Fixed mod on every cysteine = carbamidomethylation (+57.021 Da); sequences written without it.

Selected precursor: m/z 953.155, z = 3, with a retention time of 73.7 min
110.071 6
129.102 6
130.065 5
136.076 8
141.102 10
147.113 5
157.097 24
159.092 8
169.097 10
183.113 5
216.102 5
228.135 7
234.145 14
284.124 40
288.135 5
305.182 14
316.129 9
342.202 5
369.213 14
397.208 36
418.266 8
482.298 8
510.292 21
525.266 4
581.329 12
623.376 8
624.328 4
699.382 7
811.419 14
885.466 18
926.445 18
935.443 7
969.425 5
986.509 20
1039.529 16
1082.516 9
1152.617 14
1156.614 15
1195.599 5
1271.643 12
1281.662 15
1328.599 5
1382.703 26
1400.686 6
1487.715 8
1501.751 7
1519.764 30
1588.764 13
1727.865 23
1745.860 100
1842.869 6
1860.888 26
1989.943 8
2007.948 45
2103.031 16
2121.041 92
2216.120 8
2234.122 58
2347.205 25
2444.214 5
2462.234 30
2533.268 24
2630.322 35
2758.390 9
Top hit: VGAPADLILFDPEHTELIDTEYLASK (almost certain, 99%)
Cleavages seen: 23 of 25 | Measured neutral mass: 2856.443 Da | Residues whose order the peaks leave open: P12-E13, T20-E21
Fragment annotation: imm H at 110.071 | a2 at 129.102 | imm Y at 136.076 | internal-AP-28 at 141.102 | y1 at 147.113 | b2 at 157.097 | internal-AP at 169.097 | b3 at 228.135 | y2 at 234.145 | internal-PAD at 284.124 | y3 at 305.182 | internal-DLI at 342.202 | y7-18(2+) at 397.208 | y4 at 418.266 | internal-PADLI at 510.292 | y5 at 581.329 | internal-PADLIL at 623.376 | y7 at 811.419 | y8 at 926.445 | y9 at 1039.529 | y10 at 1152.617 | y11 at 1281.662 | y12 at 1382.703 | y13-18 at 1501.751 | y13 at 1519.764 | y15 at 1745.860 | y16-18 at 1842.869 | y16 at 1860.888 | y17-18 at 1989.943 | y17 at 2007.948 | y18-18 at 2103.031 | y18 at 2121.041 | y19-18 at 2216.120 | y19 at 2234.122 | y20 at 2347.205 | y21-18 at 2444.214 | y21 at 2462.234 | y22 at 2533.268 | y23 at 2630.322 | y25 at 2758.390
Further peaks fit a co-eluting peptide: WETSEDGLTWTFYLR (2+), giving b2 at 316.129 | y5 at 699.382 | y6 at 885.466 | y7 at 986.509 | y9 at 1156.614 | y10 at 1271.643 | y11 at 1400.686 | y12 at 1487.715 | y13 at 1588.764

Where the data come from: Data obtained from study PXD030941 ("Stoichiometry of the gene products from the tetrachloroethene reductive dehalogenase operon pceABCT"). The proteins had been digested by trypsin. These spectra were measured on Orbitrap Exploris 480.